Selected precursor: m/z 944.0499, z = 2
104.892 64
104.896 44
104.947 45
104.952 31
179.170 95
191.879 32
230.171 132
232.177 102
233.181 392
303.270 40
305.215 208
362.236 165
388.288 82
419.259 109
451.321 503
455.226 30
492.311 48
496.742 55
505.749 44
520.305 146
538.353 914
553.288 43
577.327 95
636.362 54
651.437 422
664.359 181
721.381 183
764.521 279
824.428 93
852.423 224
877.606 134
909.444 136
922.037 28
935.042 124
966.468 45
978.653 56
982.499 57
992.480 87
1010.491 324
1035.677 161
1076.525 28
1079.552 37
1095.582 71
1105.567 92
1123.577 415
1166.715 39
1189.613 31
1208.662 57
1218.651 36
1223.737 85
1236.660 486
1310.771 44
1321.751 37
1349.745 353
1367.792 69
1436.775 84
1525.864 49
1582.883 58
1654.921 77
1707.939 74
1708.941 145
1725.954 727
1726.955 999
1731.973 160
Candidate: [TMTpro]-GGTGSGMGTLLISK[TMTpro]
Confidence: 50%
Competing matches: [TMTpro]-GGTGSGMGTLLLSK[TMTpro] (50%)
Fragment annotation (top candidate): 305.215 (intact tag); 362.236 (b1); 419.259 (b2); 451.321 (y1); 492.311 (a3); 520.305 (b3); 538.353 (y2); 577.327 (b4); 636.362 (a5); 651.437 (y3); 664.359 (b5); 721.381 (b6); 764.521 (y4); 824.428 (a7); 852.423 (b7); 877.606 (y5); 909.444 (b8); 935.042 (parent-H2O++); 978.653 (y6); 982.499 (a9); 992.480 (b9-H2O); 1010.491 (b9); 1035.677 (y7); 1095.582 (a10); 1105.567 (b10-H2O); 1123.577 (b10); 1166.715 (y8); 1208.662 (a11); 1218.651 (b11-H2O); 1223.737 (y9); 1236.660 (b11); 1310.771 (y10); 1321.751 (a12); 1349.745 (b12); 1367.792 (y11); 1436.775 (b13); 1525.864 (y13)

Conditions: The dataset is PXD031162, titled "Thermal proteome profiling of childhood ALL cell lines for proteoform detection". The material is from Homo sapiens. Cells heated 3 min at 8 temperatures (41–63 °C), freeze-thaw lysis, soluble fraction digested with Lys-C/trypsin, TMTpro 16-plex labeled (two cell lines per set), HiRIEF fractionation (pI 3-10), nanoLC C18 on Q Exactive HF, DDA top5 HCD. Sample conditions: material: cells; health: childhood B cell precursor acute lymphoblastic leukemia; extract: soluble protein after heat treatment; fraction: 57. Enzyme used for proteolysis: trypsin. How were the spectra acquired? On Q Exactive HF, using HCD.